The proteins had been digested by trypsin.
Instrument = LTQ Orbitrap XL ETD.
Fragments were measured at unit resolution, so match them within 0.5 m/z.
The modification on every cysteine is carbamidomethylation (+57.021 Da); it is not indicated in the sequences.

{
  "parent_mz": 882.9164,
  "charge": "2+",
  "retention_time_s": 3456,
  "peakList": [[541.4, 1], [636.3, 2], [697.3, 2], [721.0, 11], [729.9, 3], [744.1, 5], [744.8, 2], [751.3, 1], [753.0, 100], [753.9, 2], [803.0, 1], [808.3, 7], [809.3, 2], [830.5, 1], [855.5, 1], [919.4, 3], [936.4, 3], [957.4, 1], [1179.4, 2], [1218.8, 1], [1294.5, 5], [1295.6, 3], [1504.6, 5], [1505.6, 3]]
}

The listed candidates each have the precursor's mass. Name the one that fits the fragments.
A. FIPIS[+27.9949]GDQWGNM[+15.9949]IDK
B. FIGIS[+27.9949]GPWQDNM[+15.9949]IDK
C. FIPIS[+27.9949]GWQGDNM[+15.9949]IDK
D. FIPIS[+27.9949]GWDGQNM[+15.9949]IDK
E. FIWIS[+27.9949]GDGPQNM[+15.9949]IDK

Result: C, FIPIS[+27.9949]GWQGDNM[+15.9949]IDK. Matched ions (b and y): 6 for A, 5 for B, 9 for C, 7 for D and 4 for E.

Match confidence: 0.90
Assigned peaks:
753.0 → y_13++
808.3 → y_7
1294.5 → y_11
1504.6 → y_13
936.4 → y_8
1295.6 → y_11 13C
919.4 → y_8-NH3
1505.6 → y_13 13C
636.3 → y_5
1179.4 → y_10
957.4 → b_8
751.3 → y_6